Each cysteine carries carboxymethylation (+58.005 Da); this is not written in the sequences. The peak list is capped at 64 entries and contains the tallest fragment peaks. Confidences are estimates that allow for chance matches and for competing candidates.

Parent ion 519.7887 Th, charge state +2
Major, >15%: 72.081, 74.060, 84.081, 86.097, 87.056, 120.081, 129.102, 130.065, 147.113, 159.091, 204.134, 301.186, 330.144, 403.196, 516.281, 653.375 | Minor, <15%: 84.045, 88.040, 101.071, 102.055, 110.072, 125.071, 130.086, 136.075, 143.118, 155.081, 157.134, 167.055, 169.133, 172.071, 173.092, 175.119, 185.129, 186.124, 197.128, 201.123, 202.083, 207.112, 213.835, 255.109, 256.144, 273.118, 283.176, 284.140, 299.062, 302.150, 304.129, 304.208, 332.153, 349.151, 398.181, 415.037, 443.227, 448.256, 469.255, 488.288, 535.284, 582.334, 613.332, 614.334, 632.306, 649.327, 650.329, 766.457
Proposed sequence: GNTIALFFR
Reliability: near certain
Mods: none
Formula: C49H75N13O12
Precursor mass error: -2.9 ppm
Bonds covered: 6 of 8
Peak labels:
| m/z | ion |
|---|---|
| 74.06 | Imm-T |
| 86.10 | Imm-L/I |
| 87.06 | Imm-N |
| 120.08 | Imm-F |
| 172.07 | b(2) |
| 175.12 | y(1) |
| 255.11 | b(3)-18 |
| 273.12 | b(3) |
| 469.26 | y(3) |
| 582.33 | y(4) |
| 653.38 | y(5) |
| 766.46 | y(6) |

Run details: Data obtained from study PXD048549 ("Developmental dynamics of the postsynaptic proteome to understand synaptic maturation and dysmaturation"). Species listed for the study: Callithrix jacchus and Mus musculus. The study tracks how the protein composition of the postsynaptic density changes during brain development in mice (2 to 12 weeks) and common marmosets (0 to 24 months) using label-free proteomics of purified postsynaptic density fractions. This dataset holds a single marmoset brain run, so it supports no within-dataset comparison. Experimental condition: health: normal; time: adult; extract: postsynaptic density fraction. Protein digestion was performed with trypsin. Fragment spectra were generated by HCD and measured on Q Exactive HF-X.